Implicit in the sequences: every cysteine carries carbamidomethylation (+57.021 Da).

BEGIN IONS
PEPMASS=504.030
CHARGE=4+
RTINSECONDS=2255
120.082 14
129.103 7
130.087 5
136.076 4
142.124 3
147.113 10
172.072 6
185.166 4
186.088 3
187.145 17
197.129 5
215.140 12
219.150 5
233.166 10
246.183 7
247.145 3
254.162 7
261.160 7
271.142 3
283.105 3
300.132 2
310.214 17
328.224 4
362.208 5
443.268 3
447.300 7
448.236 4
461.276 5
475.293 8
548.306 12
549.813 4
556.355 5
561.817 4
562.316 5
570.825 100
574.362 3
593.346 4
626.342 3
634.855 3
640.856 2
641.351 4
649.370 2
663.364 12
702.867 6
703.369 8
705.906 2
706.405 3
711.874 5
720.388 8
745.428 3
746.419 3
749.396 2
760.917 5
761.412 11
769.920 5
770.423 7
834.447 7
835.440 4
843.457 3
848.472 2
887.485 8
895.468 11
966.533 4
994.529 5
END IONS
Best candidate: LTLFVNGQPRPLESSQVK
Assignment confidence: 90%
Modifications: none | Formula: C90H149N25O27 | Calculated mass: 2012.1055 Da | Cleavages seen: 12 of 17 | Species: Homo sapiens
Explained peaks: y1 (147.113), y2 (246.183), y4 (461.276), y5 (548.306), y8 (887.485), y10++ (570.825), y11++ (634.855), y12++ (663.364), y13++ (720.388), y14++ (769.920), y15++ (843.457), b2 (215.140), b3 (328.224), b4 (475.293), b5 (574.362), b7 (745.428), y1-H2O (129.103), y1-NH3 (130.087), y4-H2O (443.268), y10-H2O++ (561.817), y10-NH3++ (562.316), y11-NH3++ (626.342), y13-NH3++ (711.874), y14-H2O++ (760.917), y14-NH3++ (761.412), y15-H2O++ (834.447), b2-H2O (197.129), b3-H2O (310.214), b5-H2O (556.355), a2 (187.145), a4 (447.300), int. NG (172.072), int. GQ (186.088), int. FV-CO (219.150), int. LF-CO (233.166), int. FV (247.145), int. PR (254.162), int. LF (261.160), int. VNG (271.142), int. NGQ (300.132), int. TLF (362.208), int. PRPLE (593.346), Imm-F (120.082), y14++ M+1 (770.423)

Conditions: The sample derives from Homo sapiens. Proteins were cut into peptides with trypsin. MS2 fragmentation method: HCD.